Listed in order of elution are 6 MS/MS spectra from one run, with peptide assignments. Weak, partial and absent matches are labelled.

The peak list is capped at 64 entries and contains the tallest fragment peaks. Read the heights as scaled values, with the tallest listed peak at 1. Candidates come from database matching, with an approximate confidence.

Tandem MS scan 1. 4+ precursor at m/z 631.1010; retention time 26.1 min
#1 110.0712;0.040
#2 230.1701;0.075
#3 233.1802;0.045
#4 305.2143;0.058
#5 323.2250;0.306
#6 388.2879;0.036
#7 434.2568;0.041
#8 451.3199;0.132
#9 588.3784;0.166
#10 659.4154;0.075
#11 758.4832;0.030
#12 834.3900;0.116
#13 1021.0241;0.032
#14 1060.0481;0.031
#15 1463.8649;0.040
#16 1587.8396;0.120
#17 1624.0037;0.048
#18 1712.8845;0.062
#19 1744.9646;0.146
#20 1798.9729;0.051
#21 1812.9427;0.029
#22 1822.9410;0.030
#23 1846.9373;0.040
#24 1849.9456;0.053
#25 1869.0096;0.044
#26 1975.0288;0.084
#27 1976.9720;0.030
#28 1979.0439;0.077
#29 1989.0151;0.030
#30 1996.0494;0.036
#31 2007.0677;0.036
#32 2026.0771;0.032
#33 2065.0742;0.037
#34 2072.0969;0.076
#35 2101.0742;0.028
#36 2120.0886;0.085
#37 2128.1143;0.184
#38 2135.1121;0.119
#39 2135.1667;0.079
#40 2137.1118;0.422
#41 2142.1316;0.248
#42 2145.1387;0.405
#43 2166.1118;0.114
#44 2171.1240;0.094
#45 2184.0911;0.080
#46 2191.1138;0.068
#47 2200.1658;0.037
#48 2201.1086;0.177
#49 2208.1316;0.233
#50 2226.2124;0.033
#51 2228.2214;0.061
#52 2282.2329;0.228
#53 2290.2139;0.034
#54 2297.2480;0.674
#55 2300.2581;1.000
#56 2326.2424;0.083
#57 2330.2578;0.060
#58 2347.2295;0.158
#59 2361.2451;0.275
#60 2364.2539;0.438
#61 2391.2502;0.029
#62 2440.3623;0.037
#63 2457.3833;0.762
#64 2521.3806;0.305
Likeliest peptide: no reliable match

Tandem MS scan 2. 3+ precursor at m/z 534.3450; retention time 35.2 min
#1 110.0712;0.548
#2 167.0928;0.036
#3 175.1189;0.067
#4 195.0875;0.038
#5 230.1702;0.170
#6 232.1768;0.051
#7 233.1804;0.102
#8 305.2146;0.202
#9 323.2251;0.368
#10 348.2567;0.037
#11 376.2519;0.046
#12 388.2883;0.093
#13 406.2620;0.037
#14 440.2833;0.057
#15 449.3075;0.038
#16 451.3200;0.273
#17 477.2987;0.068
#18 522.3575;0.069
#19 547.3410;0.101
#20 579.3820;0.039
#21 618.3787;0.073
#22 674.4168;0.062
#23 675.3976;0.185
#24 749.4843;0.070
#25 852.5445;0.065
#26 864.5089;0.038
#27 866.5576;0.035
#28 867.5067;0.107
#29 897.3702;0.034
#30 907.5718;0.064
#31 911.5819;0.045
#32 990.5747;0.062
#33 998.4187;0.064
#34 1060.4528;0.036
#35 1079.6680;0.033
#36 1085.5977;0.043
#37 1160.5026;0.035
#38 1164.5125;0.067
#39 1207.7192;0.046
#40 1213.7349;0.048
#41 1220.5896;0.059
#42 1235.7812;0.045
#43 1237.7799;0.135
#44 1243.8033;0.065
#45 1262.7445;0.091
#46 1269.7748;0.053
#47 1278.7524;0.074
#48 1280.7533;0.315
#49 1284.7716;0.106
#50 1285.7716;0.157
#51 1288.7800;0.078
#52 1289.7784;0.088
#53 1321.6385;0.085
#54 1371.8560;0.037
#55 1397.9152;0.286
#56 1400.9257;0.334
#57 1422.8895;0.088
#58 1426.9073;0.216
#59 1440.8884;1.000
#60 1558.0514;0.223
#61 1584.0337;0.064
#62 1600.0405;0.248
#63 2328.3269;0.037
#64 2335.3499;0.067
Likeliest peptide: no confident match

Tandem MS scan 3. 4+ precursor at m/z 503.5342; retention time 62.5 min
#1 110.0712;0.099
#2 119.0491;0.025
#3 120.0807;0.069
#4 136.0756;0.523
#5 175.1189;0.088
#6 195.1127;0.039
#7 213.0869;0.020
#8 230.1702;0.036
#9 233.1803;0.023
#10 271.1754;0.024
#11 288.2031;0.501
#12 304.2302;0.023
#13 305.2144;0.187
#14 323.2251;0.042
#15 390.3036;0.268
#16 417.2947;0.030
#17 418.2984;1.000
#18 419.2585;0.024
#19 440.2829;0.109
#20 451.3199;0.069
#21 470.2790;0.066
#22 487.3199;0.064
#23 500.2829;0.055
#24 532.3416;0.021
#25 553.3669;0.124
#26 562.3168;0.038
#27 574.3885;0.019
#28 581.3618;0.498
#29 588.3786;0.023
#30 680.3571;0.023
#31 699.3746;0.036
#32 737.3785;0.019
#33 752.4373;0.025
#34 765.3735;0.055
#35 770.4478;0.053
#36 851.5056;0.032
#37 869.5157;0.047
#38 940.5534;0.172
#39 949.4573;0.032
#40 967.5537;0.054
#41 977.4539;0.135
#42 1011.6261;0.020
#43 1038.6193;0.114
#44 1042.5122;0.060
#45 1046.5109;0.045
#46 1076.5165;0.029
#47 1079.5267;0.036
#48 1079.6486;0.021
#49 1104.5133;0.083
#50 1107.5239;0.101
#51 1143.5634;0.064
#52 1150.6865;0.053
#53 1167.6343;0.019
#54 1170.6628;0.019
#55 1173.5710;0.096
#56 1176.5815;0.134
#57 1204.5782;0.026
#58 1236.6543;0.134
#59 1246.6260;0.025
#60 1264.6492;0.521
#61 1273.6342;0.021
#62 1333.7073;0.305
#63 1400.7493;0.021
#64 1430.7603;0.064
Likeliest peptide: no reliable match

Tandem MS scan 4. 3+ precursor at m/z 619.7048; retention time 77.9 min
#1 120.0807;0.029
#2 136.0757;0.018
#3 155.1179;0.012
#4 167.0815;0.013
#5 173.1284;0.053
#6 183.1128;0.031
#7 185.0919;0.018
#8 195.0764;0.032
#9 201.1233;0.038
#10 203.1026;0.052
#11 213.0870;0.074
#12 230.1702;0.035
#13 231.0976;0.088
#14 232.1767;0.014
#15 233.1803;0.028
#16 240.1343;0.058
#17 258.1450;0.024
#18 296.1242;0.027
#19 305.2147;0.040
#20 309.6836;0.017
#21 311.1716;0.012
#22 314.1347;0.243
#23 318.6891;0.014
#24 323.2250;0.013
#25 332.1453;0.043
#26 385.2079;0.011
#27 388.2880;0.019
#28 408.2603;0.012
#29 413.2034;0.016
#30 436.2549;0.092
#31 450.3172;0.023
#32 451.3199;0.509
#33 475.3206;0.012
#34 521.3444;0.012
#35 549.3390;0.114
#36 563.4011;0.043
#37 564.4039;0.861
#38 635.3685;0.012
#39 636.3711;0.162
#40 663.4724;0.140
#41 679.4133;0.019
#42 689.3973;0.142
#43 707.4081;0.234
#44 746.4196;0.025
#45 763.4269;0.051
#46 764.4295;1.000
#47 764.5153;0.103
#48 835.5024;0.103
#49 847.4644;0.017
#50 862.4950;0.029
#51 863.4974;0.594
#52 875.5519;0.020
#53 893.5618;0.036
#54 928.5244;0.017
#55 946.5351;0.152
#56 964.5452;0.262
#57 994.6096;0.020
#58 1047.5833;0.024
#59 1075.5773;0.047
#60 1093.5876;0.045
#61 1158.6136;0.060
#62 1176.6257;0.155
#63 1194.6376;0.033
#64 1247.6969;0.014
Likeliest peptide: [TMTpro]-MLSAGVTETVLK[TMTpro] [99%]
Interpreted peaks: internal LS-CO = 173.13; internal LS-H2O = 183.11; internal LS = 201.12; internal TE-CO = 203.10; internal TE-H2O = 213.09; internal TE = 231.10; internal GVT-H2O = 240.13; internal GVT = 258.15; tag ion = 305.21; internal TET-H2O = 314.13; internal TET = 332.15; a_1 = 408.26; b_1 = 436.25; y_1 = 451.32; a_2 = 521.34; b_2 = 549.34; y_2 = 564.40; b_3 = 636.37; y_3 = 663.47; a_4 = 679.41; b_4-H2O = 689.40; b_4 = 707.41; b_5-H2O = 746.42; b_5 = 764.43; y_4 = 764.52; a_6 = 835.50; b_6 = 863.50; y_5-H2O = 875.55; y_5 = 893.56; b_7-H2O = 946.54; b_7 = 964.55; y_6 = 994.61; b_8-H2O = 1075.58; b_8 = 1093.59; b_9-H2O = 1176.63; b_9 = 1194.64

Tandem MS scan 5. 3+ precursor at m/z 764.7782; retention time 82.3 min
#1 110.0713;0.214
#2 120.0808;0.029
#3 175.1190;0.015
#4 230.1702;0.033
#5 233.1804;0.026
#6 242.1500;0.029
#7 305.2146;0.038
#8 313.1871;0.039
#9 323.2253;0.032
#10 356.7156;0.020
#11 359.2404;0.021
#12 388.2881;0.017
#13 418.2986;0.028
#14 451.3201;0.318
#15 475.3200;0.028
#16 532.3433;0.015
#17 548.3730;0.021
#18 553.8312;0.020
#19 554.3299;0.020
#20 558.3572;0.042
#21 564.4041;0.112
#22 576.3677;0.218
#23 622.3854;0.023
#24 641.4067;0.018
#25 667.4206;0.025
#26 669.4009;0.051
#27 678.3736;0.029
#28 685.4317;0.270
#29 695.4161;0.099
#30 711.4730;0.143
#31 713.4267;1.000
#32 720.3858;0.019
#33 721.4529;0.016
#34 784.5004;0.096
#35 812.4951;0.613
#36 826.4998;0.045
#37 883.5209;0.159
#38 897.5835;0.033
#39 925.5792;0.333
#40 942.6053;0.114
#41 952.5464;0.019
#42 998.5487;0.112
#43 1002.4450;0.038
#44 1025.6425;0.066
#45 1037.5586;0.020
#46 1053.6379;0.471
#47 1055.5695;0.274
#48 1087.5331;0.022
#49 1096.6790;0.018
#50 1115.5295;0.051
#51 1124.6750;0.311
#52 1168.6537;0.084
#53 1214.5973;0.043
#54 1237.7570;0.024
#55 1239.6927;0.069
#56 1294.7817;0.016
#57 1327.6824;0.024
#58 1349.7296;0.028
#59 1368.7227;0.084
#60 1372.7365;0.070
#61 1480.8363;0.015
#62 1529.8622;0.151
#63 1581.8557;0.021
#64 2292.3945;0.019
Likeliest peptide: [TMTpro]-LGTHVLQALGDGDFIK[TMTpro] [99%]
Interpreted peaks: H immonium = 110.07; F immonium = 120.08; internal LQ = 242.15; tag ion = 305.21; internal LQA = 313.19; b_1 = 418.30; y_1 = 451.32; b_2 = 475.32; a_3 = 548.37; b_8-H2O++ = 553.83; b_8-NH3++ = 554.33; b_3-H2O = 558.36; y_2 = 564.40; b_3 = 576.37; a_4 = 685.43; b_4-H2O = 695.42; y_3 = 711.47; b_4 = 713.43; a_5 = 784.50; b_5 = 812.50; y_4 = 826.50; y_5 = 883.52; a_6 = 897.58; b_6 = 925.58; y_6 = 998.55; a_7 = 1025.64; y_7-H2O = 1037.56; b_7 = 1053.64; y_7 = 1055.57; a_8 = 1096.68; b_8 = 1124.68; y_8 = 1168.65; b_9 = 1237.76; y_9 = 1239.69; b_10 = 1294.78; y_10-H2O = 1349.73; y_11 = 1480.84; b_13 = 1581.86

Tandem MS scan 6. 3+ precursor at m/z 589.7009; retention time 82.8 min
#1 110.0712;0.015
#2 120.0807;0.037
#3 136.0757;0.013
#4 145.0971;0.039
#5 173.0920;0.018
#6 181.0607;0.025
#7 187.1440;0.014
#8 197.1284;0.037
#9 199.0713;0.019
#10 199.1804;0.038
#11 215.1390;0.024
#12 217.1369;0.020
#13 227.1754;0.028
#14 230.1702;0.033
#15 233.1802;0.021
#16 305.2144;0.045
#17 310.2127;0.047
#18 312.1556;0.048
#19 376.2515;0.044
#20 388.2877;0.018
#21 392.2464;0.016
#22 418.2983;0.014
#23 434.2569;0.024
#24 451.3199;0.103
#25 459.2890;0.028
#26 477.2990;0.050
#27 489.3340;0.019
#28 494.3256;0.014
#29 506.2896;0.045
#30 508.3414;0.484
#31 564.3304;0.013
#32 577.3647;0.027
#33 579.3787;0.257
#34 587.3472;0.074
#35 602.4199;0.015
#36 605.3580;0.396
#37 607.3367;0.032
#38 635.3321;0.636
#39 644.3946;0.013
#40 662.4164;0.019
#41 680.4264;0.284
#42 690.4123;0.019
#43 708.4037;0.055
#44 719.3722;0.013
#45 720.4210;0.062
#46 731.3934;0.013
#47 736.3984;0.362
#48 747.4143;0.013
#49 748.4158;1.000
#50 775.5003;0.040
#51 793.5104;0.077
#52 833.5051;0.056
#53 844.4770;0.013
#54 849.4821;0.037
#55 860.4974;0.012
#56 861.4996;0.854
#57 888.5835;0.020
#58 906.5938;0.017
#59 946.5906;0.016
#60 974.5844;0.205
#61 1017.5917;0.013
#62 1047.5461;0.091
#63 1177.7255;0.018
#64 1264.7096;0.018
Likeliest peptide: [TMTpro]-SNELLLLTAGK[TMTpro] [99%]
Interpreted peaks: internal TA-CO = 145.10; internal TA = 173.09; internal LT-CO = 187.14; internal LT-H2O = 197.13; internal LL-CO = 199.18; internal LT = 215.14; internal LL = 227.18; tag ion = 305.21; b_1 = 392.25; y_1 = 451.32; y_10+++ = 459.29; b_2 = 506.29; y_2 = 508.34; y_3 = 579.38; a_3 = 607.34; b_3 = 635.33; y_4-H2O = 662.42; y_4 = 680.43; a_4 = 720.42; b_4-NH3 = 731.39; b_4 = 748.42; y_5-H2O = 775.50; y_5 = 793.51; a_5 = 833.51; b_5-NH3 = 844.48; b_5 = 861.50; y_6-H2O = 888.58; y_6 = 906.59; a_6 = 946.59; b_6 = 974.58

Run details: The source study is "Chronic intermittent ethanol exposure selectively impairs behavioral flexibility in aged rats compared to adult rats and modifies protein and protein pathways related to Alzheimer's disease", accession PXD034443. Sample origin: Rattus norvegicus. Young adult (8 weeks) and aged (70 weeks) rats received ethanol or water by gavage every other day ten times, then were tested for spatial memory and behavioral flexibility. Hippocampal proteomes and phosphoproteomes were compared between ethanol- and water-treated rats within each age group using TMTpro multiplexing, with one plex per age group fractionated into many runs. Experimental condition: material: hippocampus; time: aged (70 weeks old at start); tmt mix: ethanol gavage and water gavage rats; fraction: 12. Enzymatic digestion was performed using trypsin. The mass spectrometer used for acquisition was Q Exactive HF.